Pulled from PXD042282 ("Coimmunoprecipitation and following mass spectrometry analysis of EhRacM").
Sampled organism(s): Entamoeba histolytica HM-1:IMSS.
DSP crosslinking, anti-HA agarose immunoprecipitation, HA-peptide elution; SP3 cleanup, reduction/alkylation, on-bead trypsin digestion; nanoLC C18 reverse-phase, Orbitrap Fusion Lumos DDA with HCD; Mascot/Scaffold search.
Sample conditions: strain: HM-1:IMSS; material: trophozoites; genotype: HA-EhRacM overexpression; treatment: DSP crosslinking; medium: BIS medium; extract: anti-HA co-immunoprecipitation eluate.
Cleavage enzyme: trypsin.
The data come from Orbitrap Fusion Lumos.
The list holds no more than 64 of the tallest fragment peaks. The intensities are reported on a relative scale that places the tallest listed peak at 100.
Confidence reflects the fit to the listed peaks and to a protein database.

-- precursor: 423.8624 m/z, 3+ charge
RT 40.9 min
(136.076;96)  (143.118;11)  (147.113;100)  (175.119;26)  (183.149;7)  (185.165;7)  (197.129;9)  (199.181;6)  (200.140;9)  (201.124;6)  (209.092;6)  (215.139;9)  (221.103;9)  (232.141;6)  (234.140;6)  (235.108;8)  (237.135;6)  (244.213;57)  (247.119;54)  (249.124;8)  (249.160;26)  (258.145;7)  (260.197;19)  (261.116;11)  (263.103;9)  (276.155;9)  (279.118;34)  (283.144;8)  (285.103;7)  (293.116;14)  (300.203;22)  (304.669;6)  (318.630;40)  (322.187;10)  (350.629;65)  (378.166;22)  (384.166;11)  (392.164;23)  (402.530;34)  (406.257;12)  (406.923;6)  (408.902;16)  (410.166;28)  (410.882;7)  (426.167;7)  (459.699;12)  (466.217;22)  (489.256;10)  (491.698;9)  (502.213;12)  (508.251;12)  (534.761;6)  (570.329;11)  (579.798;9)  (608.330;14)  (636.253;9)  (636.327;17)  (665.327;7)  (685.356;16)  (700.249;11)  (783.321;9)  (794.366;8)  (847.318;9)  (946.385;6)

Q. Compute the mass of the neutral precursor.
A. A neutral mass of 1268.565 Da follows from (m/z − 1.00728) × 3.

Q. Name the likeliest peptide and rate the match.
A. HM(+15.99)YHDFYLK 99%

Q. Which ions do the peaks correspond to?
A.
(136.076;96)[Imm-Y]  (143.118;11)[?]  (147.113;100)[y1]  (175.119;26)[?]  (183.149;7)[?]  (185.165;7)[?]  (197.129;9)[?]  (199.181;6)[?]  (200.140;9)[?]  (201.124;6)[?]  (209.092;6)[?]  (215.139;9)[?]  (221.103;9)[b2-64]  (232.141;6)[?]  (234.140;6)[?]  (235.108;8)[?]  (237.135;6)[?]  (244.213;57)[?]  (247.119;54)[?]  (249.124;8)[?]  (249.160;26)[?]  (258.145;7)[?]  (260.197;19)[y2]  (261.116;11)[?]  (263.103;9)[?]  (276.155;9)[?]  (279.118;34)[?]  (283.144;8)[?]  (285.103;7)[b2]  (293.116;14)[b4(2+)]  (300.203;22)[?]  (304.669;6)[?]  (318.630;40)[?]  (322.187;10)[?]  (350.629;65)[b5(2+)]  (378.166;22)[?]  (384.166;11)[b3-64]  (392.164;23)[?]  (402.530;34)[precursor-64(3+)]  (406.257;12)[?]  (406.923;6)[?]  (408.902;16)[?]  (410.166;28)[?]  (410.882;7)[?]  (426.167;7)[int(DFY)]  (459.699;12)[?]  (466.217;22)[?]  (489.256;10)[?]  (491.698;9)[?]  (502.213;12)[?]  (508.251;12)[?]  (534.761;6)[?]  (570.329;11)[y4]  (579.798;9)[?]  (608.330;14)[?]  (636.253;9)[b5-64]  (636.327;17)[?]  (665.327;7)[?]  (685.356;16)[y5]  (700.249;11)[b5]  (783.321;9)[b6-64]  (794.366;8)[?]  (847.318;9)[b6]  (946.385;6)[b7-64]

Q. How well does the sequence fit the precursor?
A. The error is +0.4 ppm relative to the theoretical m/z of 423.8622.

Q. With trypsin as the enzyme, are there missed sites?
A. The peptide contains none.

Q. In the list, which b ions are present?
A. b2, b4, b5 and b6.